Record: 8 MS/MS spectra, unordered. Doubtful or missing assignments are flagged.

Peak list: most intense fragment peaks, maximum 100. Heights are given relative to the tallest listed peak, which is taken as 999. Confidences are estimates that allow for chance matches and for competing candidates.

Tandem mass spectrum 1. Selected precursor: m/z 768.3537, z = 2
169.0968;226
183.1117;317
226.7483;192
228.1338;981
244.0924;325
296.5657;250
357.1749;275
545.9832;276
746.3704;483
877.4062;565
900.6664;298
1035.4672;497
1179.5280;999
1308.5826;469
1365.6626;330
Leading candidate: GAVEKGEELSCEER (60%)
Neutral mass: 1534.693 Da
Matched peaks: 228.1338 -> b3, 357.1749 -> b4, 1179.5280 -> y10, 1308.5826 -> y11

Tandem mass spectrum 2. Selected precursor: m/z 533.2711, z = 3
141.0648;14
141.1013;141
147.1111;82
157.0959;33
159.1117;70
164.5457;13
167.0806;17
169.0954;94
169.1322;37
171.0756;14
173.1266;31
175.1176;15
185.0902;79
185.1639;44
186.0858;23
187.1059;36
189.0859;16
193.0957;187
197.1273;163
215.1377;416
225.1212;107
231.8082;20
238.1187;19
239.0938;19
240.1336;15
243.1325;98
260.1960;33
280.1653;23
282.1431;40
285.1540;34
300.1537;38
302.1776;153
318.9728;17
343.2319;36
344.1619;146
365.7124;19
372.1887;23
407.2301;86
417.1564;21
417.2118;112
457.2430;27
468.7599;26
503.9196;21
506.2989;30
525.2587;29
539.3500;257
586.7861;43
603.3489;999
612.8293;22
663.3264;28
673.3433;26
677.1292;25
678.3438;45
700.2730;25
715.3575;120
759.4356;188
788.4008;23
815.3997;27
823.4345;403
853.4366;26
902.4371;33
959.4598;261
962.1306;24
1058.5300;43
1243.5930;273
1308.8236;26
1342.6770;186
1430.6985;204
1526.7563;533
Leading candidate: APSVANVGSHCDLSLK (99%)
Formula: C67H112N20O23S
Calculated monoisotopic mass: 1596.7930 Da
Explained intensity: 31%
Backbone bonds with an ion: 12 of 15
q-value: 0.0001
Neutral mass: 1596.791 Da
Matched peaks: 141.1013 -> a2, 147.1111 -> y1, 169.0954 -> b2, 238.1187 -> b3-H2O, 260.1960 -> y2, 285.1540 -> int VAN, 372.1887 -> int SVAN, 586.7861 -> y11++, 663.3264 -> y13-NH3++, 678.3438 -> y6, 715.3575 -> y14++, 815.3997 -> y7, 902.4371 -> y8, 959.4598 -> y9, 1058.5300 -> y10, 1243.5930 -> y12, 1342.6770 -> y13, 1526.7563 -> y15

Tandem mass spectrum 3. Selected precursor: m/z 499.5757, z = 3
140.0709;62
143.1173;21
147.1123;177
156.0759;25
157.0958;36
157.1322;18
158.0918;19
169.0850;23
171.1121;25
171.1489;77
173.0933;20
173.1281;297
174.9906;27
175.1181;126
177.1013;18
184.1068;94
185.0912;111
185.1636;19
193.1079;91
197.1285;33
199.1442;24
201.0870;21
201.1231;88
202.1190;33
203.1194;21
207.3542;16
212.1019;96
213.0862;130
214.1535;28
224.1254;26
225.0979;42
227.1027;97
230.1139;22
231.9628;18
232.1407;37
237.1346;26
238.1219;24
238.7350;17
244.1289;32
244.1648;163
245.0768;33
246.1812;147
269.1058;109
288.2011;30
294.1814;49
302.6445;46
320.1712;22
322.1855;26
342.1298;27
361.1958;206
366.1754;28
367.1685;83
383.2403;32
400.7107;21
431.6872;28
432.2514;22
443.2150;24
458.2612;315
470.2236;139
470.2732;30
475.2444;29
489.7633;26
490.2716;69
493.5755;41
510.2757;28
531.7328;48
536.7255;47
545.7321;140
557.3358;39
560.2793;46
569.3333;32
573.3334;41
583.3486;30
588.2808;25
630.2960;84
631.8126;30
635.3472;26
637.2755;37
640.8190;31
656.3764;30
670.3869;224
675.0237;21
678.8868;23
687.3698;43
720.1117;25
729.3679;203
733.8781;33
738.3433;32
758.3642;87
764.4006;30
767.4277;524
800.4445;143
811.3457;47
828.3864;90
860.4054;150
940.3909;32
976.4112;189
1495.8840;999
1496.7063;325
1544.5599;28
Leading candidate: HSLHEEENNIFK (90%)
Formula: C65H97N19O22
Calculated monoisotopic mass: 1495.7056 Da
Explained intensity: 17%
Backbone bonds with an ion: 9 of 11
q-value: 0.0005
Neutral mass: 1495.705 Da
Matched peaks: 147.1123 -> y1, 225.0979 -> b2, 238.1219 -> b4++, 294.1814 -> y2, 302.6445 -> b5++, 320.1712 -> b3-H2O, 367.1685 -> b6++, 431.6872 -> b7++, 475.2444 -> b4, 493.5755 -> precursor-H2O+++, 536.7255 -> b9-H2O++, 545.7321 -> b9++, 635.3472 -> y5, 764.4006 -> y6, 976.4112 -> b8, 1496.7063 -> precursor

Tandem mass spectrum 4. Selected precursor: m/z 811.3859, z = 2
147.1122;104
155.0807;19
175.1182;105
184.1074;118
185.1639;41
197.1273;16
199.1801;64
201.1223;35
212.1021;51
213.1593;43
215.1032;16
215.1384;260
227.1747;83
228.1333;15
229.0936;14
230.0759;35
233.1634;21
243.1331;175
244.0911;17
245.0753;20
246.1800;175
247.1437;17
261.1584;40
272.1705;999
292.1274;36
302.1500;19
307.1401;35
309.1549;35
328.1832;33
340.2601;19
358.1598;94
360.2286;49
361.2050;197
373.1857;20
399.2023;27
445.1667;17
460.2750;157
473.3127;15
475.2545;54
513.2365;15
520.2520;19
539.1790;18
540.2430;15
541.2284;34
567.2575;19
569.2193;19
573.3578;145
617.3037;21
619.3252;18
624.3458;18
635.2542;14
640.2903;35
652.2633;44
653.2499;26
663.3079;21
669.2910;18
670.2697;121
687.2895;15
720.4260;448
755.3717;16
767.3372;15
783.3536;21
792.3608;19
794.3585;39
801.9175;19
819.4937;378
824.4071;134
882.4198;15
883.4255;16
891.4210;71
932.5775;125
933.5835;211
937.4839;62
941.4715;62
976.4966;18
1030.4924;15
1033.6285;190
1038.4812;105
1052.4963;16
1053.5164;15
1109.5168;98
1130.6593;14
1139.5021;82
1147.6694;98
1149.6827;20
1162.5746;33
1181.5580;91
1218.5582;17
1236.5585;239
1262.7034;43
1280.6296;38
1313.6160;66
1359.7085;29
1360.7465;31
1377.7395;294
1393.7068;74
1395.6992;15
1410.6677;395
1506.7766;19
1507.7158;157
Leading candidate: NPPGFAFVEFEDPR (99%)
Formula: C76H104N18O22
Calculated monoisotopic mass: 1620.7573 Da
Explained intensity: 31%
Backbone bonds with an ion: 10 of 13
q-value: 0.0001
Neutral mass: 1620.757 Da
Matched peaks: 175.1182 -> y1, 184.1074 -> a2, 212.1021 -> b2, 272.1705 -> y2, 292.1274 -> b3-NH3, 302.1500 -> int PGF, 309.1549 -> b3, 373.1857 -> int PGFA, 399.2023 -> int PPGF, 513.2365 -> b5, 520.2520 -> int PGFAF, 567.2575 -> b6-NH3, 617.3037 -> int PPGFAF, 619.3252 -> int PGFAFV, 663.3079 -> y5, 792.3608 -> y6, 891.4210 -> y7, 1038.4812 -> y8, 1109.5168 -> y9, 1218.5582 -> b11-NH3, 1313.6160 -> y11, 1410.6677 -> y12, 1507.7158 -> y13

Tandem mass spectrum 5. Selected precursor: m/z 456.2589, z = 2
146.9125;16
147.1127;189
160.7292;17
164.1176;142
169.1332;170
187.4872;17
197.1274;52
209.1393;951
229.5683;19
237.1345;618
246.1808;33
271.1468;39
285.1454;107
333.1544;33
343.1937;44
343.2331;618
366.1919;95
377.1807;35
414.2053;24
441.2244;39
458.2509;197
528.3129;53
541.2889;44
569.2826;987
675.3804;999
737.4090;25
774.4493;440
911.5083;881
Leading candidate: HVFGQPVK (99%)
Formula: C43H66N12O10
Calculated monoisotopic mass: 910.5025 Da
Explained intensity: 92%
Backbone bonds with an ion: 7 of 7
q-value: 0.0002
Neutral mass: 910.503 Da
Matched peaks: 147.1127 -> y1, 169.1332 -> int PV-CO, 197.1274 -> int PV, 209.1393 -> a2, 237.1345 -> b2, 246.1808 -> y2, 285.1454 -> b5++, 333.1544 -> int FGQ, 343.2331 -> y3, 366.1919 -> b3-H2O, 441.2244 -> b4, 528.3129 -> y5, 541.2889 -> a5, 569.2826 -> b5, 675.3804 -> y6, 774.4493 -> y7, 911.5083 -> precursor

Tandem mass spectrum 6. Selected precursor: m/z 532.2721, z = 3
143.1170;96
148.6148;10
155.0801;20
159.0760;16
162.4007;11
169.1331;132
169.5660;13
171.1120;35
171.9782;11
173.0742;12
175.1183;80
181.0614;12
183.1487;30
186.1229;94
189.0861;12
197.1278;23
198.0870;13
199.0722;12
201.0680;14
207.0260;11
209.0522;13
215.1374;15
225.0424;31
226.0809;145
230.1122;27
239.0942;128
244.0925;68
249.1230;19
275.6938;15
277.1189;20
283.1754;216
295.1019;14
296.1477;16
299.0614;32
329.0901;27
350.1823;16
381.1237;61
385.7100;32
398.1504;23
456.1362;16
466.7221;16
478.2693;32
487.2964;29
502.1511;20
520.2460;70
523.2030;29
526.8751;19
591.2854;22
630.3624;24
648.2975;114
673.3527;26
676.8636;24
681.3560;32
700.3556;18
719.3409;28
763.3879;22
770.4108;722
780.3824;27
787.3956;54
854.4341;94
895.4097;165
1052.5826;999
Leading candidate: ENCPVPGKPGEAVAAR (90%)
Formula: C67H111N21O22S
Calculated monoisotopic mass: 1593.7933 Da
Explained intensity: 67%
Backbone bonds with an ion: 7 of 15
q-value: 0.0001
Neutral mass: 1593.794 Da
Matched peaks: 143.1170 -> int AV-CO, 155.0801 -> int PG, 169.1331 -> int PV-CO, 171.1120 -> int AV, 173.0742 -> int CP-CO, 175.1183 -> y1, 186.1229 -> int GK, 197.1278 -> int PV, 201.0680 -> int CP, 226.0809 -> b2-H2O, 244.0925 -> b2, 283.1754 -> int PGK, 329.0901 -> b3-H2O, 385.7100 -> y8++, 478.2693 -> y10++, 487.2964 -> y5, 673.3527 -> y7, 770.4108 -> y8, 1052.5826 -> y11

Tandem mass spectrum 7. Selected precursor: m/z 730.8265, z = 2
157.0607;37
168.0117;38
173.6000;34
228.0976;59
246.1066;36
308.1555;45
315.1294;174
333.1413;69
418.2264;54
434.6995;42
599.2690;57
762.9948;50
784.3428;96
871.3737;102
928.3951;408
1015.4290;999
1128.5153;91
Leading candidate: SSASLSGSSSSSSSSR (90%)
Formula: C53H93N19O29
Calculated monoisotopic mass: 1459.6387 Da
Explained intensity: 89%
Backbone bonds with an ion: 6 of 15
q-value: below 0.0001
Neutral mass: 1459.638 Da
Matched peaks: 157.0607 -> b2-H2O, 228.0976 -> b3-H2O, 246.1066 -> b3, 315.1294 -> b4-H2O, 333.1413 -> b4, 599.2690 -> y13-H2O++, 784.3428 -> y8, 871.3737 -> y9, 928.3951 -> y10, 1015.4290 -> y11, 1128.5153 -> y12

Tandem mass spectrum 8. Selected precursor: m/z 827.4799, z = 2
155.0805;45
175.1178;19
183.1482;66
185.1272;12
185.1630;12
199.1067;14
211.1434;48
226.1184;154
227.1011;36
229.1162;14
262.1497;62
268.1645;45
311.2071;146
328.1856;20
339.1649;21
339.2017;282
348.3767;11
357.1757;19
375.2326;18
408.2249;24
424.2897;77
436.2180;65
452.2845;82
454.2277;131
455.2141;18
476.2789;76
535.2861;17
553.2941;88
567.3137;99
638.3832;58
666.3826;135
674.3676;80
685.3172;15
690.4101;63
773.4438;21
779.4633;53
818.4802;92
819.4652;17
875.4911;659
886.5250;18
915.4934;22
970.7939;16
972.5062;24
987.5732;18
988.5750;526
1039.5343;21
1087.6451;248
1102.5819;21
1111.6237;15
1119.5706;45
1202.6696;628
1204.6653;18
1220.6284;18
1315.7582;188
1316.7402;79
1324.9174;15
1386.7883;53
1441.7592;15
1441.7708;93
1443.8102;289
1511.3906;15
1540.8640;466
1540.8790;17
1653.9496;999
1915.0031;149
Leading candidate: LPGAIDVIGQTITISR (99%)
Formula: C73H128N20O23
Calculated monoisotopic mass: 1652.9461 Da
Explained intensity: 85%
Backbone bonds with an ion: 13 of 15
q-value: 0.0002
Neutral mass: 1652.945 Da
Matched peaks: 155.0805 -> int PG, 175.1178 -> y1, 183.1482 -> a2, 185.1272 -> int AI, 211.1434 -> b2, 226.1184 -> int PGA, 229.1162 -> int ID, 262.1497 -> y2, 268.1645 -> b3, 311.2071 -> a4, 328.1856 -> int IDV, 339.2017 -> b4, 357.1757 -> int GAID, 375.2326 -> y3, 424.2897 -> a5, 452.2845 -> b5, 454.2277 -> int PGAID, 476.2789 -> y4, 553.2941 -> int PGAIDV, 567.3137 -> b6, 638.3832 -> a7, 666.3826 -> b7, 690.4101 -> y6, 779.4633 -> b8, 875.4911 -> y8, 988.5750 -> y9, 1087.6451 -> y10, 1202.6696 -> y11, 1315.7582 -> y12, 1386.7883 -> y13, 1443.8102 -> y14, 1540.8640 -> y15, 1653.9496 -> precursor

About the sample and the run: The sample originates from Homo sapiens. The digestion used trypsin. Instrument = Q Exactive. Where isotope peaks gave a fragment's charge, it was converted to its singly charged m/z.